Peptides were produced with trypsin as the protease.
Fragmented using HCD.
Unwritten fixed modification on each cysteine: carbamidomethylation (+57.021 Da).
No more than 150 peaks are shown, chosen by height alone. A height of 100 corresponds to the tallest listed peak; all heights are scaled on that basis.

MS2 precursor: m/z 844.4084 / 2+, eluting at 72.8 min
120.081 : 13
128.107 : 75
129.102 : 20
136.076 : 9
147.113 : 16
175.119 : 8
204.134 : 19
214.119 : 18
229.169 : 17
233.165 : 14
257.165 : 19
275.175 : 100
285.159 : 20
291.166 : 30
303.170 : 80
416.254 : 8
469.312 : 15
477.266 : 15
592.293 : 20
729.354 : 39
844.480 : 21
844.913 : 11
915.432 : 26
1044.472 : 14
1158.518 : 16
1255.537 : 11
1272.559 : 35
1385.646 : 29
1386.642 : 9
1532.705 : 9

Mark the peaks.
immonium F: 120.081
a1: 128.107
y1-H2O: 129.102
y1: 147.113
y2: 204.134
a2: 275.175
b2-H2O: 285.159
y3: 291.166
b2: 303.170
b3: 416.254
y5: 477.266
y6: 592.293
y7: 729.354
y8: 915.432
y9: 1044.472
y10: 1158.518
y11-NH3: 1255.537
y11: 1272.559
y12: 1385.646
y12 iso1: 1386.642
y13: 1532.705

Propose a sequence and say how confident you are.
[+42.0106]-IFINNEWHDSVSGK (0.99)

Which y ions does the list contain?
y1, y2, y3, y5, y6, y7, y8, y9, y10, y11, y12 and y13.

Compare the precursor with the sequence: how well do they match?
By calculation the m/z is 844.4074, which means an error of +1.2 ppm.

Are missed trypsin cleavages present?
No missed cleavages.